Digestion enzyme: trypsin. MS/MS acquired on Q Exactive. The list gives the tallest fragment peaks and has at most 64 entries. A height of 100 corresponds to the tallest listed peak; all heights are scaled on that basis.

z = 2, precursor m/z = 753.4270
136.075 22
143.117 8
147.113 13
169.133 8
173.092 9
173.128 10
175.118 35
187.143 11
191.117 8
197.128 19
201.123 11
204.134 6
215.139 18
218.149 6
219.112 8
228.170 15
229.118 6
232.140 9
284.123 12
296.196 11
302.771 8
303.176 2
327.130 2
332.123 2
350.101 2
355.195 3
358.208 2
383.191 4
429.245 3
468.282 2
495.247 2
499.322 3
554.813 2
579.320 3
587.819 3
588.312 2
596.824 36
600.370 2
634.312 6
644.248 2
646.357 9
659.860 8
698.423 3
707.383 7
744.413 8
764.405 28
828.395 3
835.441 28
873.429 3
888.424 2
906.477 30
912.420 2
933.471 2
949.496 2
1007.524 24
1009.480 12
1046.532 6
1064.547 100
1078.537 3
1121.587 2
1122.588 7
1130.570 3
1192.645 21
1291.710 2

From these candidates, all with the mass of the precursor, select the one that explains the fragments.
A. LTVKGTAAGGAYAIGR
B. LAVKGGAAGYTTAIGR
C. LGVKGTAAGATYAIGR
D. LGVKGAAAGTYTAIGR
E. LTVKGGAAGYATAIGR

It is A, LTVKGTAAGGAYAIGR.

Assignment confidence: confident, 99%
Peaks accounted for: 1064.547: y12, 596.824: y13++, 175.118: y1, 906.477: y10, 835.441: y9, 764.405: y8, 1007.524: y11, 136.075: imm Y, 1192.645: y13, 197.128: b2-H2O, 215.139: b2, 228.170: internal-VK, 187.143: a2, 201.123: internal-TV, 296.196: b3-H2O, 173.128: internal-TV-CO, 173.092: internal-TA, 232.140: y2, 646.357: y14++, 744.413: parent-H2O++, 707.383: y7, 1046.532: y12-H2O, 579.320: y5, 587.819: y13-H2O++, 499.322: b5, 600.370: b6, 588.312: y13-NH3++, 358.208: internal-KGTA, 1291.710: y14